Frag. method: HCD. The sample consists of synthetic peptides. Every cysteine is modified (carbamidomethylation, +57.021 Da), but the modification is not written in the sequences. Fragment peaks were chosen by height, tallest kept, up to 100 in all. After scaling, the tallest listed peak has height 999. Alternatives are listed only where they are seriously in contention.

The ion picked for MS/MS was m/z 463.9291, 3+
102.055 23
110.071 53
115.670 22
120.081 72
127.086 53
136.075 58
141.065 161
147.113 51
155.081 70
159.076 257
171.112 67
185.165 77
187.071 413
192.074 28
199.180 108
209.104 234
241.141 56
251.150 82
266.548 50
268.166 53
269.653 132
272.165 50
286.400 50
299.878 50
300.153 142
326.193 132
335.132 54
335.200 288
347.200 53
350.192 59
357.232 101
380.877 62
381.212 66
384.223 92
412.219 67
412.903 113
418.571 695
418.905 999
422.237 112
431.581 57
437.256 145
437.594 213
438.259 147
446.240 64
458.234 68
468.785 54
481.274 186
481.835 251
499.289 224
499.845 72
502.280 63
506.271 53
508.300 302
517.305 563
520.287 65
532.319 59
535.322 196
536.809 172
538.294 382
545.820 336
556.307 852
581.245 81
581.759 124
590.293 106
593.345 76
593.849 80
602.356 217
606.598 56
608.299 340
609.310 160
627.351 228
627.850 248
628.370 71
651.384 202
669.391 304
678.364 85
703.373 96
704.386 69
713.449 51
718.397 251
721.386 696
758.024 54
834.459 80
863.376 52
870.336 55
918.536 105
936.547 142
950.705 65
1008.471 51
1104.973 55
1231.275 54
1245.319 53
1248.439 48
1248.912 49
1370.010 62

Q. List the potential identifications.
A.
* GELGPPGLLGPTGPK, 99%

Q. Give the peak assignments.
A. 102.055: Imm-E, 127.086: internal GP-28, 147.113: y1, 155.081: internal GP, 159.076: a2, 171.112: internal LG, 187.071: b2, 241.141: y5-18(2+), 268.166: internal LGP, 269.653: y6-18(2+), 300.153: b3, 326.193: y7-18(2+), 335.200: y7(2+), 384.223: y4-18, 468.785: y10(2+), 481.274: y5-18, 499.289: y5, 508.300: y11-18(2+), 517.305: y11(2+), 535.322: internal PPGLLG, 536.809: y12-18(2+), 538.294: y6-18, 545.820: y12(2+), 556.307: y6, 590.293: b7-18, 593.345: y13-18(2+), 593.849: y13-17(2+), 602.356: y13(2+), 608.299: b7, 651.384: y7-18, 669.391: y7, 703.373: b8-18, 721.386: b8, 834.459: b9, 918.536: y10-18, 936.547: y10

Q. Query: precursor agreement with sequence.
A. Using the theoretical m/z of 463.9294, one obtains an error of -0.6 ppm.

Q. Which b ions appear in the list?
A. b2, b3, b7, b8 and b9.

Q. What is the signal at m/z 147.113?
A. At m/z 147.113: y1, corresponding to the last residue (K), charge 1+.